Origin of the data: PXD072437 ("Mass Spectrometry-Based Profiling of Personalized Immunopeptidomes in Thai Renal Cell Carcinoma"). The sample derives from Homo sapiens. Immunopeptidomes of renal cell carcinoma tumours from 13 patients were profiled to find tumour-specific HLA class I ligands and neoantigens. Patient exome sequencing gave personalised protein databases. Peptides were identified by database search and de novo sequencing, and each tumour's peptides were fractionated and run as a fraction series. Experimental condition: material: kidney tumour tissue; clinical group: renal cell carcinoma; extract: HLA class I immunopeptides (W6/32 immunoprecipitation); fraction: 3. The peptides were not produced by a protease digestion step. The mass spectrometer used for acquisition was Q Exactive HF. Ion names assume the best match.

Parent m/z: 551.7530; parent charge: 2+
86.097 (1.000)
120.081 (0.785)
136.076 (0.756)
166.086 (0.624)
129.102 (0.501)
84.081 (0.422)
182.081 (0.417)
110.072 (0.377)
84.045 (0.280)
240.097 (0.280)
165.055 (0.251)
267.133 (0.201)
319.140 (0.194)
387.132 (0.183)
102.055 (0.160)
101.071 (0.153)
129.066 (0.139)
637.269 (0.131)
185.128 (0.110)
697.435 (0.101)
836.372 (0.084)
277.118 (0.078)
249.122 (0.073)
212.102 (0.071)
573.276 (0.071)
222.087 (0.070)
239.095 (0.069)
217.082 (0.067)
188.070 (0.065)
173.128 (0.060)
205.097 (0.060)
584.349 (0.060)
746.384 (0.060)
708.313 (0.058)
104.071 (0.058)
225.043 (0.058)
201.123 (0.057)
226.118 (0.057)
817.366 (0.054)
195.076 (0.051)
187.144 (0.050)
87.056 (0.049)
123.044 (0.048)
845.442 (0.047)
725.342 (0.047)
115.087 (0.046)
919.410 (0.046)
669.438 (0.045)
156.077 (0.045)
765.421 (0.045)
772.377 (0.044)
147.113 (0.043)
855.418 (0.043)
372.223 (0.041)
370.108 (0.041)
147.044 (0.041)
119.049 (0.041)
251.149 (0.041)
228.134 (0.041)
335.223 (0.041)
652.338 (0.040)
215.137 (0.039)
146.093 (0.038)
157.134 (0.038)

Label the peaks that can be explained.
a1+ 84.045
imm L/I 86.097
imm Q 101.071
imm H 110.072
imm F 120.081
y1+ 166.086
a2+ 212.102
b2-H2O+ 222.087
b2+ 240.097
y2-H2O+ 249.122
internal LH 251.149
y2+ 267.133
b5++ 319.140
b3-NH3+ 370.108
b3+ 387.132
b5-CH4SO+ 573.276
b5+ 637.269
b6+ 708.313
b7-CH4SO+ 772.377
b7+ 836.372
b8-H2O+ 919.410

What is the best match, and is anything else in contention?
1. (-17.03)-QQM(+15.99)LHAQTF (confidence 0.99)

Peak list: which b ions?
b2, b3, b5, b6 and b7.